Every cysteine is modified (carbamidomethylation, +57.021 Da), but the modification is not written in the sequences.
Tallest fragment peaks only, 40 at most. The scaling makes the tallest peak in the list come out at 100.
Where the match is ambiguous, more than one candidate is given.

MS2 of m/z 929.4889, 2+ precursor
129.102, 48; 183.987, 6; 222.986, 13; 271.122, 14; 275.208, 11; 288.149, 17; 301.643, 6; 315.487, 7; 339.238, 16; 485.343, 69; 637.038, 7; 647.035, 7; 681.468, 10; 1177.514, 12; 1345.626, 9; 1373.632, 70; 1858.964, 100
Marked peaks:
b12: 1373.632
y4: 485.343
y1-H2O: 129.102
b2: 288.149
internal-PLK: 339.238
b2-NH3: 271.122
b10: 1177.514
y2: 275.208
y6: 681.468
Top hit: MRPMDYTPGQPVPLKK
Reliability: good, 90%
Modifications: none | Molecular formula: C83H136N22O22S2 | Theoretical neutral mass: 1856.9641 Da | Share of listed intensity explained: 63% | Bond coverage: 4 of 15 | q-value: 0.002 | Species: Nitrososphaera viennensis | Cleavage: one end was not made by the enzyme

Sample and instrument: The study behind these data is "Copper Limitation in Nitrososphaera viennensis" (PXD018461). The sample originates from Nitrososphaera viennensis EN76. The peptides come from proteins digested with trypsin. Run on Q Exactive Plus. These are deconvoluted peaks, so an ion of higher charge, the precursor included, can appear at its 1+ m/z.